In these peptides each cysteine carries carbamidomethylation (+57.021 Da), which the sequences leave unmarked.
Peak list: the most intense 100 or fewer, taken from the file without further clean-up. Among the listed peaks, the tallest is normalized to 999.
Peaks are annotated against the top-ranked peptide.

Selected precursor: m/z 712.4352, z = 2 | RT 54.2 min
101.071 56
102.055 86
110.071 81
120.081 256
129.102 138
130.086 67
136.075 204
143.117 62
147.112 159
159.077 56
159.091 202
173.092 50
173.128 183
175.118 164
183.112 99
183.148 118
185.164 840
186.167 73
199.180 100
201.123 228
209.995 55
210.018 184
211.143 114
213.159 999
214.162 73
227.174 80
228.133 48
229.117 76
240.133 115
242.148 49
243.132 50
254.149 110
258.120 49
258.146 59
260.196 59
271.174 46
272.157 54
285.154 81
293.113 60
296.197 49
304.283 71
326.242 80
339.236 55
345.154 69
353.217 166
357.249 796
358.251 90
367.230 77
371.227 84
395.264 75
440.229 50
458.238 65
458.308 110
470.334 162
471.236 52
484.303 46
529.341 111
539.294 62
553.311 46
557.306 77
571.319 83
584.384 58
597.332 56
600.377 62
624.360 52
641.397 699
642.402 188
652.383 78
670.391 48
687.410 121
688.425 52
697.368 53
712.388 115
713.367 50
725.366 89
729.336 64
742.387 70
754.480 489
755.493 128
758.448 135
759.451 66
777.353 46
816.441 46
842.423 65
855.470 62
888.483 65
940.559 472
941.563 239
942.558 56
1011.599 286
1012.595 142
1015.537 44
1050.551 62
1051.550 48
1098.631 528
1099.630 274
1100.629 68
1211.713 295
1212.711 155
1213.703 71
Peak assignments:
  129.102 y1-H2O
  130.086 y1-NH3
  147.112 y1
  159.077 internal-SA
  159.091 immonium W
  173.128 internal-LS-CO
  183.112 internal-LS-H2O
  183.148 internal-LP-CO
  185.164 a2
  186.167 a2 M+1
  199.180 internal-LL-CO
  201.123 internal-LS
  211.143 internal-LP
  213.159 b2
  214.162 b2 M+1
  227.174 internal-LL
  228.133 internal-NL
  260.196 y2
  285.154 internal-LGN
  326.242 b3
  339.236 y3-H2O
  345.154 internal-SAW
  357.249 y3
  358.251 y3 M+1
  395.264 b4-H2O
  458.238 internal-LSAW
  470.334 y4
  471.236 internal-WLGN
  641.397 y6
  642.402 y6 M+1
  652.383 b6-H2O
  670.391 b6
  754.480 y7
  940.559 y8
  941.563 y8 M+1
  942.558 y8 M+2
  1011.599 y9
  1012.595 y9 M+1
  1098.631 y10
  1099.630 y10 M+1
  1100.629 y10 M+2
  1211.713 y11
  1212.711 y11 M+1
Peptide: VLLSAWLGNLPLK
Match confidence: very high, 99%
Calculated mass: 1422.8599 Da; Precursor mass error: -2.8 ppm; Matched intensity: 67%; Backbone bonds with an ion: 10 of 12; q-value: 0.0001; Neutral mass: 1422.856 Da; Residues whose order the peaks leave open: V1-L2, G8-N9

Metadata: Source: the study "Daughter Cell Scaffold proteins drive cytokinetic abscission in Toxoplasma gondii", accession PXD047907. The sample material stems from Toxoplasma gondii GT1. Recorded for this sample: material: tachyzoites. Protease for the digest: trypsin. Run on Q Exactive.